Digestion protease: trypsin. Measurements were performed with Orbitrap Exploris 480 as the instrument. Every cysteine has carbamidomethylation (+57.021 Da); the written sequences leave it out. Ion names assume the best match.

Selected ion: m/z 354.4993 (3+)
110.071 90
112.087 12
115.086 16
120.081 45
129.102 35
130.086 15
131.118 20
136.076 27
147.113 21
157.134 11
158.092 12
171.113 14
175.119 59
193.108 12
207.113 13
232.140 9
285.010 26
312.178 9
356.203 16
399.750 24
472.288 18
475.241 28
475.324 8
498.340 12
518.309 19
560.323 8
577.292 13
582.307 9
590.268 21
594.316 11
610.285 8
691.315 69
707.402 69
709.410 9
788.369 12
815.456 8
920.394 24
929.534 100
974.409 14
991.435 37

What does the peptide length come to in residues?
Length: 8 residues.

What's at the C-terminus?
It is arginine (R).

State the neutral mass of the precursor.
Applying (m/z − 1.00728) × 3 yields 1060.476 Da.

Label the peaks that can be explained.
110.071  immonium H
691.315  y5
175.119  y1
475.241  y3
136.076  immonium Y
590.268  y4
788.369  y6
112.087  immonium R-NH3
158.092  y1-NH3
312.178  y2

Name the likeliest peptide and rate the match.
LCPTDYHR (almost certain)

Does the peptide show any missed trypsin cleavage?
Count: 0.